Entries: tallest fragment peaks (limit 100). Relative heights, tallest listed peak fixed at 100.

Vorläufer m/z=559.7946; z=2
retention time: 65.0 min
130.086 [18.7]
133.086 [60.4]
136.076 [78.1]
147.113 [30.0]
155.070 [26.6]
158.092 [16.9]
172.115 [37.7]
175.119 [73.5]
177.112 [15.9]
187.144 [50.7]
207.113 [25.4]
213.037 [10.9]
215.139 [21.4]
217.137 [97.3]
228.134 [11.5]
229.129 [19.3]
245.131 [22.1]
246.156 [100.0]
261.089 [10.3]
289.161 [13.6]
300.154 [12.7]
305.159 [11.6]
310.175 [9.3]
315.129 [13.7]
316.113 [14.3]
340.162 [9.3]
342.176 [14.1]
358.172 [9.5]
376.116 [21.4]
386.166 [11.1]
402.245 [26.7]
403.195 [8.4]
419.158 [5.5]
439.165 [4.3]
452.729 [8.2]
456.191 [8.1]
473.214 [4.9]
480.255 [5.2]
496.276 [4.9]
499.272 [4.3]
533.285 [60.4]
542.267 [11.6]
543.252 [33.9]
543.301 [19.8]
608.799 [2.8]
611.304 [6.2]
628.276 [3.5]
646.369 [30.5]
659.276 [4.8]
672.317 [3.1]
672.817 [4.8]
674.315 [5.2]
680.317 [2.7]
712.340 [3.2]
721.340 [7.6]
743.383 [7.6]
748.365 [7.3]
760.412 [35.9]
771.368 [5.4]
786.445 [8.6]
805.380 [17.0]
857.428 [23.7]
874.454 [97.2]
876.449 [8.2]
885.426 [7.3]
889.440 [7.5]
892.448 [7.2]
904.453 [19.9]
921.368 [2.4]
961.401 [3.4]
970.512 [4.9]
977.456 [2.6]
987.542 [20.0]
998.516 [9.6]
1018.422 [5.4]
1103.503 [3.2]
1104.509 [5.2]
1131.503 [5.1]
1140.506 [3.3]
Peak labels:
m/z 175.12: y1 +R
m/z 289.16: y2 +N
m/z 402.25: y3 +L
m/z 533.29: y4 +M
m/z 646.37: y5 +L
m/z 760.41: y6 +N
m/z 874.45: y7 +N
m/z 987.54: y8 +L
m/z 245.13: b2 +ML
m/z 473.21: b4 +NN
m/z 158.09: y1-NH3
m/z 743.38: y6-NH3
m/z 857.43: y7-NH3
m/z 970.51: y8-NH3
m/z 456.19: b4-NH3
m/z 217.14: a2
m/z 342.18: internal-LNN
Best hit: MLNNLMLNR
Reliability: 99%
Modifications: none
Chemical formula: C46H83N15O13S2
Calculated monoisotopic mass: 1117.5736 Da
Precursor error: +0.9 ppm
Intensity explained: 38%
Bond coverage: 8 of 8
Protein match: Proliferation marker protein Ki-67 (Mki67, E9PVX6)
Observed mass: 1117.575 Da
Order not fixed by the main ion series: none

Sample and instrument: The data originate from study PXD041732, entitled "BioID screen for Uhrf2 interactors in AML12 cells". The sample is from Mus musculus. Recorded for this sample: strain: AML12; material: hepatocyte cell line cells; genotype: doxycycline-inducible Uhrf2-BioID; treatment: doxycycline + MG-132; dose: doxycycline 10 ug/ml, MG-132 5 uM; medium: DMEM, 10% FBS, 1% penicillin/streptomycin, 50 uM biotin; extract: streptavidin pull-down of biotinylated proteins. The proteins had been digested by trypsin. Instrument of acquisition: Q Exactive HF.